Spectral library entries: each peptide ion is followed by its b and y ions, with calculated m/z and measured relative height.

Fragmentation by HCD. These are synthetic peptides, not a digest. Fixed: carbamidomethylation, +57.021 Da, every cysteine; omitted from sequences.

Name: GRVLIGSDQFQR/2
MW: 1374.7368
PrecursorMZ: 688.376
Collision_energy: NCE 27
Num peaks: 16
175.119 21 y1
214.130 16 b2
303.178 2 y2
426.282 3 b4
450.246 4 y3
539.366 12 b5
578.305 100 y4
659.865 2 y11^2
798.447 95 b8
837.385 34 y7
926.505 11 b9
950.469 19 y8
1063.553 12 y9
1073.574 9 b10
1162.621 19 y10
1201.632 16 b11

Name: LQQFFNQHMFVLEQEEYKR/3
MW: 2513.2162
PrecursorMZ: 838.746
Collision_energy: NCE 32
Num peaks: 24
175.119 37 y1
242.150 100 b2
303.214 6 y2
370.208 33 b3
466.277 14 y3
491.235 5 y7^2
517.277 7 b4
547.777 6 y8^2
595.320 23 y4
597.312 2 y9^2
661.311 2 b10^2
724.362 23 y5
736.366 2 y11^2
804.896 17 y12^2
852.421 40 y6
925.946 13 y14^2
981.464 47 y7
999.481 19 y15^2
1073.015 17 y16^2
1094.548 50 y8
1174.546 2 b9
1340.684 34 y10
1471.725 15 y11
1608.784 6 y12

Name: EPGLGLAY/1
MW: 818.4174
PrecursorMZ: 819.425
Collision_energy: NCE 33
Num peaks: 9
182.081 25 y1
253.118 75 y2
284.124 58 b3
397.208 25 b4
423.224 25 y4
454.230 50 b5
567.314 100 b6
638.351 67 b7
690.382 50 y7

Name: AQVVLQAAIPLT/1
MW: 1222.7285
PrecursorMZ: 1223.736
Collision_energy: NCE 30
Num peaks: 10
200.103 42 b2
299.171 65 b3
330.202 14 y3
398.240 53 b4
443.286 5 y4
511.324 54 b5
639.382 26 b6
710.420 69 b7
781.457 100 b8
894.541 17 b9

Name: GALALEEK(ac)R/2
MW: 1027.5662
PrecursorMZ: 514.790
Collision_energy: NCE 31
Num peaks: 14
129.066 4 b2
175.119 7 y1
242.150 59 b3
313.187 29 b4
345.224 15 y2
358.701 8 y5^2
394.219 2 y6^2
426.271 3 b5
450.761 2 y7^2
474.267 26 y3
603.310 79 y4
716.394 100 y5
787.431 83 y6
900.515 8 y7

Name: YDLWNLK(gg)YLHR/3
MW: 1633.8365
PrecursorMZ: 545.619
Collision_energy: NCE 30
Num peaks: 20
175.119 33 y1
279.098 65 b2
294.666 2 y4^2
312.178 36 y2
392.182 8 b3
415.735 11 y5^2
425.262 32 y3
472.277 21 y6^2
529.299 53 y7^2
578.261 2 b4
588.325 78 y4
622.338 100 y8^2
678.880 86 y9^2
692.304 3 b5
736.394 89 y10^2
805.388 3 b6
830.463 42 y5
943.547 26 y6
1057.590 34 y7
1243.669 4 y8

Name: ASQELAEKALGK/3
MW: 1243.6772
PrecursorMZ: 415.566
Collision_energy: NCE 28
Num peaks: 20
147.113 14 y1
159.076 42 b2
204.134 37 y2
258.679 4 y5^2
317.218 16 y3
323.200 4 y6^2
358.719 30 y7^2
388.255 28 y4
415.261 33 y8^2
416.178 4 b4
479.782 40 y9^2
516.350 26 y5
529.262 4 b5
543.811 35 y10^2
587.327 100 y11^2
645.393 32 y6
716.430 60 y7
829.514 35 y8
857.436 4 b8
958.557 26 y9

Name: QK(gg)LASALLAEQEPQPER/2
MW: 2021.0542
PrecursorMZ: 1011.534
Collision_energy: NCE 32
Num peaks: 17
175.119 20 y1
371.204 17 b2
401.214 38 y3
484.288 25 b3
529.273 5 y4
626.326 100 y5
755.368 21 y6
826.478 5 b7
883.427 41 y7
1012.469 67 y8
1083.506 91 y9
1196.591 86 y10
1309.675 62 y11
1380.712 41 y12
1467.744 63 y13
1538.781 58 y14
1651.865 43 y15

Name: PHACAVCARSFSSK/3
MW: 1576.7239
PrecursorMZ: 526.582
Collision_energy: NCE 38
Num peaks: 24
147.113 56 y1
234.145 27 y2
235.119 100 b2
306.156 9 b3
321.177 9 y3
466.187 6 b4
512.234 5 b9^2
521.261 6 y9^2
555.277 5 y5
555.750 4 b10^2
556.779 11 y10^2
629.284 6 b11^2
636.292 6 b6
636.795 34 y11^2
672.313 38 y12^2
711.378 6 y6
740.843 11 y13^2
782.416 10 y7
942.446 38 y8
1023.461 5 b9
1041.515 24 y9
1112.552 33 y10
1272.582 13 y11
1343.620 7 y12

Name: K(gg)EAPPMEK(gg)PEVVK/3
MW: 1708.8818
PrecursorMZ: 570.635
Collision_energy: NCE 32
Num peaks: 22
147.113 23 y1
173.128 4 y3^2
246.181 10 y2
270.642 13 b4^2
286.176 6 y5^2
319.169 7 b5^2
345.250 9 y3
372.188 19 b2
407.245 9 y6^2
443.225 40 b3
540.278 44 b4
571.345 100 y5
585.813 9 y9^2
634.339 23 y10^2
637.330 7 b5
734.379 16 y12^2
768.371 18 b6
813.483 18 y6
897.413 13 b7
942.525 29 y7
1073.566 13 y8
1170.619 11 y9

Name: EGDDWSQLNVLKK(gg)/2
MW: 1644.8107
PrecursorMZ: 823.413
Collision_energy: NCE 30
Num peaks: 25
187.071 1 b2
261.156 61 y1
389.251 100 y2
417.125 21 b4
502.335 62 y3
601.403 28 y4
603.205 14 b5
615.354 4 y9^2
672.867 3 y10^2
690.237 8 b6
715.446 56 y5
730.381 1 y11^2
758.891 1 y12^2
818.295 5 b7
828.530 48 y6
931.379 7 b8
956.589 25 y7
1043.621 77 y8
1045.422 4 b9
1144.491 7 b10
1229.700 13 y9
1257.575 2 b11
1344.727 4 y10
1385.670 2 b12
1459.754 1 y11

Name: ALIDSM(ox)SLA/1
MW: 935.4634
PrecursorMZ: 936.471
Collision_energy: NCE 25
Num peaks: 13
185.128 6 b2
290.171 2 y3
298.213 5 b3
413.239 13 b4
437.206 20 y4
500.271 16 b5
524.238 21 y5
639.265 14 y6
647.307 36 b6
734.339 100 b7
752.349 17 y7
847.423 58 b8
865.434 2 y8